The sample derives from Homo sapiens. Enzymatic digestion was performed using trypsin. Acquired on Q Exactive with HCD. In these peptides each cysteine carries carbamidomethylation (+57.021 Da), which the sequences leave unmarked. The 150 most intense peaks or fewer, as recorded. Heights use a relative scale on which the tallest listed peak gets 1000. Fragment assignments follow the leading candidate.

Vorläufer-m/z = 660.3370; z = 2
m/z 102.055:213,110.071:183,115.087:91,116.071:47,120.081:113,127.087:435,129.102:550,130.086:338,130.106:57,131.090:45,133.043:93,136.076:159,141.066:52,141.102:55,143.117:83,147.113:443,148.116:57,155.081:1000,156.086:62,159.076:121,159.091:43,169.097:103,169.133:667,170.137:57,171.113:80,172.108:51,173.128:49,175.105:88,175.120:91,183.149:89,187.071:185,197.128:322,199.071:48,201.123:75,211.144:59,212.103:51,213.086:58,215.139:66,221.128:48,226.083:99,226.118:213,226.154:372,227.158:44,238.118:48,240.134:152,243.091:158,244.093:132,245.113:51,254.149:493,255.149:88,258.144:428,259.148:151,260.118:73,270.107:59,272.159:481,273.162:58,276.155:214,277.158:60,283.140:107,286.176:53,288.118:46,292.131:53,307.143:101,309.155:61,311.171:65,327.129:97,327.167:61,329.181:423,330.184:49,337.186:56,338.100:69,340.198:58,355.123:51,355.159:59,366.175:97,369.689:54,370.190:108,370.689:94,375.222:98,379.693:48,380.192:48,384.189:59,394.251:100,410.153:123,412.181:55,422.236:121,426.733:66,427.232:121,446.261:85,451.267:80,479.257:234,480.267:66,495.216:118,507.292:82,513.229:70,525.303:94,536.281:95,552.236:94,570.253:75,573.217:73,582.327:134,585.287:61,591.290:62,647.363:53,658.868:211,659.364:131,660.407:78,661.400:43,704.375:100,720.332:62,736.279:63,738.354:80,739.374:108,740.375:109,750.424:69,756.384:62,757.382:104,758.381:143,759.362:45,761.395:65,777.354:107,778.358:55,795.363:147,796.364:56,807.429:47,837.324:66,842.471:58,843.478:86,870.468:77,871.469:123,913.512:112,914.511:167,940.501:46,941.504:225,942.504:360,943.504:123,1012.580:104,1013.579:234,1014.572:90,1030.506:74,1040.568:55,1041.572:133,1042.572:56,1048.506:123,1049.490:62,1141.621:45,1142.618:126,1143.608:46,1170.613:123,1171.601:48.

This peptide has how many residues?
Its length is 16 residues.

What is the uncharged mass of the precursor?
Take the m/z, subtract 1.00728, multiply what remains by 2, and you get 1318.659 Da.

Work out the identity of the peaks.
y2 175.105
y3 272.159
y4 329.181
y6 525.303
y7 582.327
y9 750.424
y10 807.429
b2 187.071
b3 288.118
b6 513.229
b7 570.253
b9 738.354
b10 795.363
b13 1048.506
y3-18 254.149
y4-18 311.171
b3-18 270.107
b4-18 327.129
b6-18 495.216
b7-18 552.236
b9-18 720.332
b10-18 777.354
b13-18 1030.506
a2 159.076
imm E 102.055
y3 M+1 273.162
y4 M+1 330.184
b10-18 M+1 778.358
b10 M+1 796.364

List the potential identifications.
GETGPAGPAGPVGPVG, 99%

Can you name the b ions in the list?
b2, b3, b6, b7, b9, b10 and b13.

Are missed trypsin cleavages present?
No.